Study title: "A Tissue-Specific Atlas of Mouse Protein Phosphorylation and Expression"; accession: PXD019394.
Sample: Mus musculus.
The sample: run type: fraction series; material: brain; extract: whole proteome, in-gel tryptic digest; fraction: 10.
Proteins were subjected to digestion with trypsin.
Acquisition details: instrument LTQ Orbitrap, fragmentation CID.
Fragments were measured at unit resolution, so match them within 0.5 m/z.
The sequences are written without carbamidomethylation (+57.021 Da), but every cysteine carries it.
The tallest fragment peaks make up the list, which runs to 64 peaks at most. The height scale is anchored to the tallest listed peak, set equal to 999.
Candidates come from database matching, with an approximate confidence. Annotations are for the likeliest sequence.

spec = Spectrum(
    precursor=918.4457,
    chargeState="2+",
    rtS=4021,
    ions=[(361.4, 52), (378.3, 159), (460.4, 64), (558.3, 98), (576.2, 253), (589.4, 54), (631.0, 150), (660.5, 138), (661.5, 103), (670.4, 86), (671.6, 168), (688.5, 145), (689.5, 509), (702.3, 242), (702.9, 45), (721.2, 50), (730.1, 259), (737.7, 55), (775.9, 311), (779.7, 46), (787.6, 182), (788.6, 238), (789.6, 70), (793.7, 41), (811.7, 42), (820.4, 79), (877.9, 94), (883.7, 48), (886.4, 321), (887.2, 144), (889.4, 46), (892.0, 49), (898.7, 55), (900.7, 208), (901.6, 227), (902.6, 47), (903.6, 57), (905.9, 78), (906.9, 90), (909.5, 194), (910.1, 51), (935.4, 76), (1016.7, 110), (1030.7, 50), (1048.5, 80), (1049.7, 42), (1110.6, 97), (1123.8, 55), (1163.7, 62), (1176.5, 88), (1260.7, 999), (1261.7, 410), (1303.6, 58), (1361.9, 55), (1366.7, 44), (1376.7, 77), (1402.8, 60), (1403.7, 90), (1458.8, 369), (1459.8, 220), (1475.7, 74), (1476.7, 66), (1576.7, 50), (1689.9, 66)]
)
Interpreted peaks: 361.4 y3, 460.4 y4, 589.4 y5, 660.5 y6, 788.6 y7, 901.6 y8, 1016.7 y9, 1163.7 y10, 1260.7 y11, 631.0 y11^2, 1361.9 y12, 1458.8 y13, 730.1 y13^2, 787.6 y14^2, 378.3 b3, 576.2 b5, 820.4 b7, 935.4 b8, 1048.5 b9, 1176.5 b10, 1376.7 b12, 1475.7 b13, 1576.7 b14, 1689.9 b15, 883.7 y8-H2O, 558.3 b5-H2O, 909.5 precursor-H2O^2, 789.6 y7 M+1, 902.6 y8 M+1, 1049.7 b9 M+1, 1261.7 y11 M+1, 1459.8 y13 M+1, 1476.7 b13 M+1
Peptide: M[Oxidation]DDPTPFDIQAEVTLK 0.90
Mass error: +6.0 ppm; Matched intensity: 60%; Bonds covered: 14 of 15; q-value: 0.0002; Taxon: Mus musculus; Precursor neutral mass: 1834.877 Da